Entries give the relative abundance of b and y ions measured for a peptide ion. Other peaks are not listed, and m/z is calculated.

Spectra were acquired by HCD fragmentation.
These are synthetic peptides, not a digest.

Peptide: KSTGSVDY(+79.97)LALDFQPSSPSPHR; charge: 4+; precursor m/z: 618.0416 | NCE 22
297.16 | 40 y_5++
380.52 | 20 y_10+++
409.23 | 20 y_3
432.72 | 350 y_8++
456.56 | 180 y_12+++
459.68 | 250 b_8++
461.24 | 20 b_5
480.24 | 60 y_13+++
496.75 | 90 y_9++
516.23 | 250 b_9++
517.94 | 30 y_14+++
551.74 | 410 b_10++
560.30 | 60 b_6
570.28 | 210 y_10++
593.32 | 120 y_5
598.95 | 20 y_15+++
608.29 | 120 b_11++
627.80 | 800 y_11++
637.29 | 40 y_16+++
665.80 | 120 b_12++
675.33 | 140 b_7
680.35 | 60 y_6
684.34 | 1000 y_12++
719.86 | 550 y_13++
739.33 | 30 b_13++
767.38 | 30 y_7
776.40 | 90 y_14++
803.36 | 80 b_14++
864.43 | 360 y_8
918.36 | 390 b_8
992.49 | 30 y_9
1031.44 | 220 b_9
1102.48 | 330 b_10
1215.57 | 20 b_11
1330.59 | 30 b_12

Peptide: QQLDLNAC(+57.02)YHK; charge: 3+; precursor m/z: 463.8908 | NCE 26
147.11 | 200 y_1
257.12 | 80 b_2
284.17 | 270 y_2
304.14 | 50 y_4++
339.66 | 250 y_5++
370.21 | 30 b_3
396.68 | 340 y_6++
447.24 | 260 y_3
453.22 | 610 y_7++
485.24 | 170 b_4
510.73 | 990 y_8++
567.27 | 940 y_9++
598.32 | 100 b_5
607.27 | 690 y_4
678.30 | 1000 y_5
712.36 | 40 b_6
792.35 | 600 y_6
1020.46 | 110 y_8

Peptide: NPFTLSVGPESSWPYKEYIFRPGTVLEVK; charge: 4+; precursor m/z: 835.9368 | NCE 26
147.11 | 107 y_1
212.10 | 179 b_2
246.18 | 286 y_2
359.17 | 286 b_3
460.22 | 179 b_4
573.30 | 71 b_5
647.03 | 143 y_16+++
660.34 | 107 b_6
711.41 | 71 y_12++
759.40 | 71 b_7
767.08 | 107 y_19+++
775.93 | 36 y_13++
816.43 | 143 b_8
839.98 | 36 y_14++
842.44 | 214 y_21+++
861.45 | 1000 y_22+++
894.47 | 357 y_23+++
913.48 | 36 b_9
921.51 | 71 y_15++
923.48 | 750 y_24+++
961.18 | 428 y_25+++
970.04 | 428 y_16++
989.51 | 107 b_26+++
994.86 | 393 y_26+++
1043.88 | 71 y_27+++
1063.08 | 143 y_17++
1106.59 | 107 y_18++
1129.55 | 36 b_11
1150.11 | 107 y_19++
1263.16 | 214 y_21++
1291.67 | 143 y_22++

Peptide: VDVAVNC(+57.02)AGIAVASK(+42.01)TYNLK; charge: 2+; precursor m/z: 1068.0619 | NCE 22
147.11 | 50 y_1
260.20 | 80 y_2
314.17 | 170 b_3
374.24 | 90 y_3
385.21 | 450 b_4
484.28 | 320 b_5
537.30 | 50 y_4
598.32 | 90 b_6
638.35 | 270 y_5
758.35 | 200 b_7
808.46 | 170 y_6
829.39 | 220 b_8
875.96 | 90 y_16++
886.41 | 50 b_9
895.49 | 410 y_7
911.48 | 100 y_17++
961.01 | 70 y_18++
966.53 | 790 y_8
999.49 | 360 b_10
1065.59 | 470 y_9
1070.53 | 260 b_11
1136.63 | 1000 y_10
1169.60 | 270 b_12
1240.64 | 170 b_13
1306.74 | 490 y_12
1377.77 | 280 y_13
1537.80 | 240 y_14
1651.85 | 360 y_15
1750.92 | 70 y_16